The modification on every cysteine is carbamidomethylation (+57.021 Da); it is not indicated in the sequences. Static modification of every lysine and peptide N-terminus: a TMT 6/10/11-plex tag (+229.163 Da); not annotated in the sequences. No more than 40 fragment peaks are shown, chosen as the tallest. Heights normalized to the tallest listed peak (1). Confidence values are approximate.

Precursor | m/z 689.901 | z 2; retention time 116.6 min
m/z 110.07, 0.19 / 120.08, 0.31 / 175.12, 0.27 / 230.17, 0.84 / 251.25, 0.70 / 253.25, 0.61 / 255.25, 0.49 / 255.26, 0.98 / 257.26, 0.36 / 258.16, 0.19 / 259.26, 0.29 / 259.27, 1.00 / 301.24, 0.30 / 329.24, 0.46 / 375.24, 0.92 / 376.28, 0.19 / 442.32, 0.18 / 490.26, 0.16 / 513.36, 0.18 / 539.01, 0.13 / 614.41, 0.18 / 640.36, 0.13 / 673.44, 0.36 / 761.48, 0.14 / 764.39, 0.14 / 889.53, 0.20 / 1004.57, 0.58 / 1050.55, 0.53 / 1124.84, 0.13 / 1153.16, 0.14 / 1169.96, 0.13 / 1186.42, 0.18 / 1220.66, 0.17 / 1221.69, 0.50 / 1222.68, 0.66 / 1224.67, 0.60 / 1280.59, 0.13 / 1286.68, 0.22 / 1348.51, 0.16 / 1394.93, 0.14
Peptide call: VIATFQN(+0.98)SLR 0.99
Chemical formula: C59[13C]4H104N15[15N]O18 | Calculated mass: 1377.7819 Da | Explained intensity: 37% | Backbone bonds with an ion: 8 of 9 | Observed mass: 1377.787 Da
Assignments:
mz,ion
120.08,F immonium
175.12,y1
230.17,whole tag
301.24,a1
329.24,b1
375.24,y3
442.32,b2
490.26,y4
513.36,b3
614.41,b4
761.48,b5
889.53,b6
1004.57,b7
1050.55,y9

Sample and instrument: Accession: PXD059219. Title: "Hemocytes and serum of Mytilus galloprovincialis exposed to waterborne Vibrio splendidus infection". This sample is of Mytilus galloprovincialis origin. The sample was digested using trypsin. Acquisition instrument: LTQ Orbitrap Elite.